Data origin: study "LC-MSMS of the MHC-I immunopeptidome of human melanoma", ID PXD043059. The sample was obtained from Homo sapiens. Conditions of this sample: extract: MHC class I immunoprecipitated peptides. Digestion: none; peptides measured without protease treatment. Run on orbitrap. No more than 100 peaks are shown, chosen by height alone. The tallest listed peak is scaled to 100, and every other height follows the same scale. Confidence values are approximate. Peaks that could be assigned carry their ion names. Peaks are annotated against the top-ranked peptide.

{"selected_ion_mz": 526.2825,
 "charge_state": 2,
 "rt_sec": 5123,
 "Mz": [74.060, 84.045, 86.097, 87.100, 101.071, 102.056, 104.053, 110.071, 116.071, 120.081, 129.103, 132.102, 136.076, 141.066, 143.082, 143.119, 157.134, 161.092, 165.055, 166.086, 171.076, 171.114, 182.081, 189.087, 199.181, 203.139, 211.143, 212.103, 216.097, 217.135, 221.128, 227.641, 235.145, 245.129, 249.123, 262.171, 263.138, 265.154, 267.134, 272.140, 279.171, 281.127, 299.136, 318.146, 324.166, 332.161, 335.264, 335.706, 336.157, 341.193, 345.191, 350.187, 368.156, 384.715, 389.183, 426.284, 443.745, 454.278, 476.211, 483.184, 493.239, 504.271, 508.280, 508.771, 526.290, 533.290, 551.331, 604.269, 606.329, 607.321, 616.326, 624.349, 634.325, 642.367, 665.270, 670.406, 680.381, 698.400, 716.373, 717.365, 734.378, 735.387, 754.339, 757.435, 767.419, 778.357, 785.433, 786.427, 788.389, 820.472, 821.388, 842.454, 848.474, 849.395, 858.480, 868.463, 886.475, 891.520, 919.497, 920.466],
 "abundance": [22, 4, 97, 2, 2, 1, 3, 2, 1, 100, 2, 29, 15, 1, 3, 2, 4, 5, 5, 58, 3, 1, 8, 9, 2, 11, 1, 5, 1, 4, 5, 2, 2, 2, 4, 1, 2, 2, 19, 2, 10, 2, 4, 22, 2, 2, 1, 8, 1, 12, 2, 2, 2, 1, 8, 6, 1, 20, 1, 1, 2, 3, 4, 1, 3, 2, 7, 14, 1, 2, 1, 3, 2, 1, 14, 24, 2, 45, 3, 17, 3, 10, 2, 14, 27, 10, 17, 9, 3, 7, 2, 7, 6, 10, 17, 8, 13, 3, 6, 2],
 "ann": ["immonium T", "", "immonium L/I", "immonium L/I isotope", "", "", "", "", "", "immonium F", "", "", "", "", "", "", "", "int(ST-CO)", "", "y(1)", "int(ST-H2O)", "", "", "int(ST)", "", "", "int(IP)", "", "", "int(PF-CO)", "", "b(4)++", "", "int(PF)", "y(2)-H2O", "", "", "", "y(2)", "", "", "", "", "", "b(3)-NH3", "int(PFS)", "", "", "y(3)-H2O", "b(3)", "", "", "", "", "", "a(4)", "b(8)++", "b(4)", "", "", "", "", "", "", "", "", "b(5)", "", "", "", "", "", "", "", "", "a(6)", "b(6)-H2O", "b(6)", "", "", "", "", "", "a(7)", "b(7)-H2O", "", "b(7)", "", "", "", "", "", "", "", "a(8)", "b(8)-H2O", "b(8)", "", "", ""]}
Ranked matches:
  SPRIPFSTF	99%
Mods: none
Share of listed intensity explained: 62%
Backbone bonds with an ion: 6 of 8
From protein: Ropporin-1A (ROPN1, Q9HAT0)
Species: Homo sapiens
Observed mass: 1050.550 Da